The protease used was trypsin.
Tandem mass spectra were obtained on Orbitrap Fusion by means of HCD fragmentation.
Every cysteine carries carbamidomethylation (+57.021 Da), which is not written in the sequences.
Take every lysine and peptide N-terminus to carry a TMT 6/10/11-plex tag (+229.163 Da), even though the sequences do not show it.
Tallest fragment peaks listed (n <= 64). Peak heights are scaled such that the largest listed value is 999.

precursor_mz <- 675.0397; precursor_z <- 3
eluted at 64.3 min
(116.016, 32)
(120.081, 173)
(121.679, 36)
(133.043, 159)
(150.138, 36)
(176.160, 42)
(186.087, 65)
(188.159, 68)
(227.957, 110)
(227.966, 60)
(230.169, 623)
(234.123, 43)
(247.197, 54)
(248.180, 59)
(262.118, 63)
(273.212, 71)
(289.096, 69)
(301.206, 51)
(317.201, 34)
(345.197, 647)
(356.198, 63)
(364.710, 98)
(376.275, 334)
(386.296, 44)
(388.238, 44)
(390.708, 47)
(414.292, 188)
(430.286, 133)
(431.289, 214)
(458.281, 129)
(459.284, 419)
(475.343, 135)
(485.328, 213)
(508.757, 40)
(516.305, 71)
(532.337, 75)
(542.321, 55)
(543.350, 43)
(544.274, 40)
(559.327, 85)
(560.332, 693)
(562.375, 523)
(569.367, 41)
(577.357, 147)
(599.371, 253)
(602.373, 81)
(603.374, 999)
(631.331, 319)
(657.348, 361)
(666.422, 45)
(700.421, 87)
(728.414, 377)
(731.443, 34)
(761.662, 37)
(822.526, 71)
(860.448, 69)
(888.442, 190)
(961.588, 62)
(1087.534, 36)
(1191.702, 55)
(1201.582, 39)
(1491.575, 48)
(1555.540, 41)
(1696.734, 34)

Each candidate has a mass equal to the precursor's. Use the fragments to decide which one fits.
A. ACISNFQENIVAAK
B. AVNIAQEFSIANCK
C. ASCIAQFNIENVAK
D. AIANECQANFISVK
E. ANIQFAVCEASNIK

D, namely AIANECQANFISVK.

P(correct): 99%
Peak annotations: 376.275 y1 +K, 475.343 y2 +V, 562.375 y3 +S, 822.526 y5 +FI, 301.206 b1 +A, 414.292 b2 +I, 485.328 b3 +A, 599.371 b4 +N, 728.414 b5 +E, 888.442 b6 +C, 1087.534 b8 +QA, 1201.582 b9 +N, 559.327 y8-18^2, 273.212 a1, 386.296 a2, 700.421 a5, 860.448 a6, 120.081 F immonium, 133.043 C(cam) immonium, 230.169 intact tag